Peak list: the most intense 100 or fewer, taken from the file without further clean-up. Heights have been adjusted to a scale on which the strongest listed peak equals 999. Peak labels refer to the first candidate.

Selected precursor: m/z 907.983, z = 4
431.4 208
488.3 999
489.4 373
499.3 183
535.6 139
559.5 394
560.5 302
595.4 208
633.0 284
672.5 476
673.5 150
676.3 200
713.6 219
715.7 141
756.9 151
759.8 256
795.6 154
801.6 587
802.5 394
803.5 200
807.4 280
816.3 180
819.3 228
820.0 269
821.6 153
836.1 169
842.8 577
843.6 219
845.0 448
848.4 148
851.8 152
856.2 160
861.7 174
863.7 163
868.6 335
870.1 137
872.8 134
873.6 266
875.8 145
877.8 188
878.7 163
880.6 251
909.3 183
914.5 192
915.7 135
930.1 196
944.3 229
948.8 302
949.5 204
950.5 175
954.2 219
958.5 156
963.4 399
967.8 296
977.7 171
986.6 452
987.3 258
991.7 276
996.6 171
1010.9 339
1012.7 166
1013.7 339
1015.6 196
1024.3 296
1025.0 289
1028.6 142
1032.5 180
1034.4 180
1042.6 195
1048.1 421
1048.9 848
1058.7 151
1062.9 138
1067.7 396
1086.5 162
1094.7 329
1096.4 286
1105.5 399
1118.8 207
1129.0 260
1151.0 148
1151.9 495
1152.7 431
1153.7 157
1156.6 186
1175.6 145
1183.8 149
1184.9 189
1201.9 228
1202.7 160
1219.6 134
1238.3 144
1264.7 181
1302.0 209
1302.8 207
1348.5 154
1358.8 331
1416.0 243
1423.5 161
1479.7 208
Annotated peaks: 431.4 y4; 488.3 y5 +G; 559.5 y6 +A; 672.5 y7 +L; 801.6 y8 +E; 914.5 y9 +L; 1156.6 y11 +EI; 535.6 b11^2; 842.8 b17^2; 948.8 b19^2 +VL; 1094.7 b21^2 +EY; 1201.9 b23^2 +LT; 1302.0 b25^2 +AE; 868.6 b25^3; 1479.7 b28^2 +ILE; 1048.1 b30^3 +LA; 489.4 y5 13C; 673.5 y7 13C; 802.5 y8 13C
Best hit: GHYAERVGAGAPVYLAAVLEYLTAEILELAGNAAR
Est. probability: 99%
Backbone bonds with an ion: 13 of 34
Protein: Histone H2AX (H2AX, P16104)
Position in protein: 38-72
Protein's organism: Homo sapiens
Neutral mass: 3627.903 Da
Order not shown by the fragments: G1-A11, P12-A17, V18-L19, E20-Y21, L22-T23, N32-R35

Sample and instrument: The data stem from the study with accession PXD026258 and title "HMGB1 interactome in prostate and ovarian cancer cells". The sample was taken from Homo sapiens. Recorded for this sample: material: cancer cells. The proteins underwent trypsin digestion. Instrument: LTQ Orbitrap Velos; fragmentation: CID. MS2 resolution: low (0.5 m/z tolerance).